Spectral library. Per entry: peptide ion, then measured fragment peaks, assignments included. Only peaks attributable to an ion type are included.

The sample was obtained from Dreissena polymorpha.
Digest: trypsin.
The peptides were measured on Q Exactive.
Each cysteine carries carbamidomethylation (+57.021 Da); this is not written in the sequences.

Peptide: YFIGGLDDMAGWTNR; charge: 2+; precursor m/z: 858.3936
120.0809 ... 469 = imm. F
136.0756 ... 750 = imm. Y
175.1193 ... 203 = y1
228.1338 ... 97 = int(IGG)
283.1436 ... 999 = a2
311.1387 ... 537 = b2
390.2098 ... 88 = y3
576.2891 ... 71 = y4
633.3123 ... 215 = y5
704.3473 ... 206 = y6
835.3873 ... 321 = y7
950.4171 ... 283 = y8
1065.4421 ... 399 = y9
1178.5187 ... 94 = y10
1235.5427 ... 260 = y11
1292.5686 ... 1000 = y12
1405.6514 ... 319 = y13
Probability correct: 99%

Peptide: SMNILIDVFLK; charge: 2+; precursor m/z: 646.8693
104.0532 ... 317 = imm. M
120.0809 ... 570 = imm. F
129.1023 ... 582 = y1-H2O
130.0865 ... 345 = y1-NH3
147.1129 ... 630 = y1
191.0849 ... 1000 = a2
219.0795 ... 732 = b2
260.1972 ... 352 = y2
328.1870 ... 275 = int(IDV)
333.1231 ... 771 = b3
342.2022 ... 248 = int(LID)
362.1710 ... 245 = int(DVF)
407.2685 ... 359 = y3
475.2556 ... 314 = int(IDVF)
506.3320 ... 273 = y4
621.3615 ... 314 = y5
734.4496 ... 530 = y6
847.5295 ... 806 = y7
Probability correct: 99%

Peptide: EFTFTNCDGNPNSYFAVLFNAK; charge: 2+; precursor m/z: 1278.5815
218.1502 ... 158 = y2
249.1234 ... 254 = a2
259.1075 ... 91 = b2-H2O
275.0811 ... 91 = int(NC)
277.1182 ... 109 = b2
315.1664 ... 158 = y3-NH3
332.1927 ... 361 = y3
360.1554 ... 284 = b3-H2O
378.1661 ... 146 = b3
447.1265 ... 91 = int(NCDG)
479.2631 ... 546 = y4
491.1570 ... 74 = int(TNCD)
507.2225 ... 92 = b4-H2O
592.3459 ... 875 = y5
608.2723 ... 85 = b5-H2O
680.3041 ... 76 = int(PNSYFA)
691.4155 ... 295 = y6
762.4633 ... 282 = y7
882.3425 ... 82 = b7-H2O
909.5165 ... 305 = y8
1072.6017 ... 116 = y9
1159.6223 ... 186 = y10
1273.6499 ... 73 = y11
1353.7040 ... 128 = y12-NH3
1370.7122 ... 1000 = y12
1541.7633 ... 132 = y14
1656.8120 ... 109 = y15
1816.8252 ... 74 = y16
Probability correct: 99%

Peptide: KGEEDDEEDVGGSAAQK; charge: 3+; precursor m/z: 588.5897
129.1023 ... 446 = y1-H2O
130.0862 ... 138 = y1-NH3
147.1123 ... 144 = y1
159.0770 ... 34 = int(SA)
227.0679 ... 32 = int(ED-H2O)
245.0759 ... 51 = int(ED)
257.1618 ... 45 = y2-H2O
258.1445 ... 115 = y2-NH3
273.1180 ... 43 = int(GGSA)
275.1701 ... 136 = y2
287.1342 ... 34 = int(GSAA)
315.1658 ... 40 = b3
346.2121 ... 97 = y3
417.2472 ... 39 = y4
489.1451 ... 36 = int(EEDD)
504.2751 ... 57 = y5
559.2333 ... 48 = b5
561.2987 ... 215 = y6
618.3207 ... 1000 = y7
674.2623 ... 235 = b6
717.3879 ... 126 = y8
803.3091 ... 238 = b7
832.4077 ... 58 = y9
932.3427 ... 136 = b8
1029.3636 ... 108 = b9-H2O
1047.3739 ... 770 = b9
Probability correct: 99%